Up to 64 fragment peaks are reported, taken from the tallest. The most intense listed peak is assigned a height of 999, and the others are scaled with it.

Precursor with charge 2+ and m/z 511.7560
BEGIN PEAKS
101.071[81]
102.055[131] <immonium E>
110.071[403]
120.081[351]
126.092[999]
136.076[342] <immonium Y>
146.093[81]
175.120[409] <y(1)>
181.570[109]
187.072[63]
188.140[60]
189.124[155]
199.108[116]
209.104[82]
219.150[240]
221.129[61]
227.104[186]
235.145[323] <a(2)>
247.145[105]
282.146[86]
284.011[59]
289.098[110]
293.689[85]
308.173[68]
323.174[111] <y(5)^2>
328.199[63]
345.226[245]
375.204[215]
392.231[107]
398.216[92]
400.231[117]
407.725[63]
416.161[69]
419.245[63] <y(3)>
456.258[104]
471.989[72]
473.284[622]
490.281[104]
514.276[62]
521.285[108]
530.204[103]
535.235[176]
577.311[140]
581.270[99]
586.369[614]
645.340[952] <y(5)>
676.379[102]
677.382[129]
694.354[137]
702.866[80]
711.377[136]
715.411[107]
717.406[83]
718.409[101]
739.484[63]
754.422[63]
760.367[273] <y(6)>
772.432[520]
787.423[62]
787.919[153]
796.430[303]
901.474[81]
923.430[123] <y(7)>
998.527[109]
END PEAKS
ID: VYDPEIMR
Confidence: firm, 98%
Chemical formula: C45H71N11O14S; Monoisotopic mass: 1021.4903 Da; Precursor error: +7.0 ppm; Matched intensity: 23%; Source protein: Valine amino-acid permease (BAP3, P41815); Order not fixed by the main ion series: P4-E5, I6-M7

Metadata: Sampled organism(s): Saccharomyces cerevisiae. Digestion: trypsin. Setup: Orbitrap Eclipse, HCD.